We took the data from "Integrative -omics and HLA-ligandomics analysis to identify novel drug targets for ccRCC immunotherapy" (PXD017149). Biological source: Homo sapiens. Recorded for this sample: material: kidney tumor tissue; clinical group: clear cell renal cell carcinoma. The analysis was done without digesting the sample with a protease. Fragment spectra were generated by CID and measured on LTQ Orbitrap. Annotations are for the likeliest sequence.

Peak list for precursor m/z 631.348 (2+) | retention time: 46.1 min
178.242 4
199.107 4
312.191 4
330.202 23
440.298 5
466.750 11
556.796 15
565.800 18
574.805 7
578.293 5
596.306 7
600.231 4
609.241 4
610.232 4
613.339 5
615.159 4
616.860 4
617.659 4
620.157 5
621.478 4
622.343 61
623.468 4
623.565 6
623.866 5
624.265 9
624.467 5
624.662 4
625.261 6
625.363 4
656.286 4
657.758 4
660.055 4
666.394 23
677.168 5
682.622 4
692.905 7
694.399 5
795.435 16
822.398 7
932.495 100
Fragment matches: internal PT at 199.11 | y3-H2O+ at 312.19 | y3+ at 330.20 | b4+ at 440.30 | b8++ at 466.75 | b10-H2O++ at 556.80 | b10++ at 565.80 | y10++ at 574.81 | y5-H2O+ at 578.29 | y5+ at 596.31 | p-H2O++ at 622.34 | b6+ at 666.39 | b7+ at 795.44 | y7+ at 822.40 | b8+ at 932.50
Call: LRVAPEEHPTL (99%)
Modifications: none; Elemental formula: C56H92N16O17; Share of listed intensity explained: 72%; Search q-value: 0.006; Order not fixed by the main ion series: R2-A4, P5-E6, P9-T10